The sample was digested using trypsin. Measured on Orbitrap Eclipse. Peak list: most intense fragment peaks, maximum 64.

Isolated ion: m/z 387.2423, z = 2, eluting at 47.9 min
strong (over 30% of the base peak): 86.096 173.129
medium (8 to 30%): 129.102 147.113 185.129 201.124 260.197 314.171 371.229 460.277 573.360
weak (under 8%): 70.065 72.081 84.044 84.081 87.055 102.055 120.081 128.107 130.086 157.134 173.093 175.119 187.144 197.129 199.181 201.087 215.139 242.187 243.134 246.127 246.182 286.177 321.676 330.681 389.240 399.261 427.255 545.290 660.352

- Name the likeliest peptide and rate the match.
  SLIAELK - secure, 99%

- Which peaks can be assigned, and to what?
  y1 147.113
y2 260.197
y3 389.240
y4 460.277
y5 573.360
b2 201.124
y1-H2O 129.102
y1-NH3 130.086
y2-H2O 242.187
y3-H2O 371.229
a2 173.129
int(IA-CO) 157.134
int(AE-CO) 173.093
int(IA) 185.129
int(AE) 201.087
int(EL-CO) 215.139
int(EL) 243.134
int(IAE) 314.171
int(LIAE) 427.255
immonium E-H2O 84.044
immonium K-NH3 84.081
immonium L/I 86.096
immonium E 102.055

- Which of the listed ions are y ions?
  y1, y2, y3, y4 and y5.

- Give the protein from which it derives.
  MAR-binding filament-like protein 1-1 (KIW84_074473, A0A9D4ZZZ5, Pisum sativum), residues 323 to 329; the same sequence is also encoded elsewhere (other genes: 4).